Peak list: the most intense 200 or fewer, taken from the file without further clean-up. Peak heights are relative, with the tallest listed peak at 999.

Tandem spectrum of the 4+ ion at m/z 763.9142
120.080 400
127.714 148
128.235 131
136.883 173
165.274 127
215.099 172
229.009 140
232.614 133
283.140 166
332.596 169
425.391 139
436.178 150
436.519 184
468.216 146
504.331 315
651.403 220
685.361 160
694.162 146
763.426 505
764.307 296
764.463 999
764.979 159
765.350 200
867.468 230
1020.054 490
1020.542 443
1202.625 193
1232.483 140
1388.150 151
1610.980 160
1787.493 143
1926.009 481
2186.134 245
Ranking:
* [TMT6plex]-VFLNNLC[Propionamide]PRPEIDNIFSEFGAK[TMT6plex] (0.60)
Fragment matches: 1020.054: b15++ | 1926.009: b14+ | 120.080: immonium F | 504.331: y3+ | 2186.134: b16+ | 867.468: y6+ | 651.403: y4+

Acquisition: In terms of species, the sample is from Mus musculus. Sample details: material: brain myelin; mixed conditions: wild type and FA2H knockout at 6, 13 and 17 months. The sample was digested using trypsin. Acquisition instrument: LTQ Orbitrap Velos. Note that fragments of known charge are reported as if singly charged.